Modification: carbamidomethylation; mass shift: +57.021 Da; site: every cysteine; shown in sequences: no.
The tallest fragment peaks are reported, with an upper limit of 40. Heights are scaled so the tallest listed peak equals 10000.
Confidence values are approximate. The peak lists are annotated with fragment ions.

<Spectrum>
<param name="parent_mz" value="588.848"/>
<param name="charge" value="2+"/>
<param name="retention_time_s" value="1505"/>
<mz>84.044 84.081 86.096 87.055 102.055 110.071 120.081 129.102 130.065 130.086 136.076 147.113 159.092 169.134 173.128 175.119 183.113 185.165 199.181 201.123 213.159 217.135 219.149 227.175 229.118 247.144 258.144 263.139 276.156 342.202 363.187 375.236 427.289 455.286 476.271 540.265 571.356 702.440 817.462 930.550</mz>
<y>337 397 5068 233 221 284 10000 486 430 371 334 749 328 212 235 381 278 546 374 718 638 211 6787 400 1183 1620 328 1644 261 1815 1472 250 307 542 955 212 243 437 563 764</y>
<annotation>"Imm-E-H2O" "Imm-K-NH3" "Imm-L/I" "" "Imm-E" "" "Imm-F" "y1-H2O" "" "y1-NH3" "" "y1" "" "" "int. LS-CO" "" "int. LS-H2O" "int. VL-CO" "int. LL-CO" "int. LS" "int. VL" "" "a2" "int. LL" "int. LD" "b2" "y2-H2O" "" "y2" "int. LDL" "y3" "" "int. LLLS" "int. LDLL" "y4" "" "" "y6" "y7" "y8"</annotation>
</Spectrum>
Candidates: {"FVLDLLLSEK": "99%"}
Molecular formula: C56H93N11O16
Matched intensity: 89%
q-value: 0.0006
Measured neutral mass: 1175.681 Da

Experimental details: For digestion, trypsin was used. Spectra were acquired by HCD fragmentation; the instrument was Q Exactive.